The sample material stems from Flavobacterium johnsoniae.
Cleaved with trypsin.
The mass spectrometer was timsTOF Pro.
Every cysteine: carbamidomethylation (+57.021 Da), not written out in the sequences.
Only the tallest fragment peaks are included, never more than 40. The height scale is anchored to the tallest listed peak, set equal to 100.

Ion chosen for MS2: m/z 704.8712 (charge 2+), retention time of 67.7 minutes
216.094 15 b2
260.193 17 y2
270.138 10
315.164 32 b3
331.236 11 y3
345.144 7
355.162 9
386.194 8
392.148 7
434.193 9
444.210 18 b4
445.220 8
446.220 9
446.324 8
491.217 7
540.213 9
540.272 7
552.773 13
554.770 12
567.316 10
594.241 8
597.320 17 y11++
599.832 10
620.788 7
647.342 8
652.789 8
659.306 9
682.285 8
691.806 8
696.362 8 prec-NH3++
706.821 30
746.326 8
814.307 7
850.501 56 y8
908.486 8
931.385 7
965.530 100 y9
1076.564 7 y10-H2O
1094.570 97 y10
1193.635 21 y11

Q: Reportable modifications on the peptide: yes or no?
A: None.

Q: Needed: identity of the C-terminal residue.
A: K, that is, lysine.

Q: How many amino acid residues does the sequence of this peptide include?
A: It contains 13 residues.

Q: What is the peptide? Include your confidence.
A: TNVEDFTTGLALK
ID confidence: near certain

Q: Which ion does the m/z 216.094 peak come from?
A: Ion: b2. m/z: 216.094. Corresponds to the first 2 residues (TN), charge 1+.

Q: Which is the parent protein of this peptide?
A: Candidate alpha-glycosidase Glycoside hydrolase family 97 (Fjoh_3873, A5FD29), residues 62 to 74.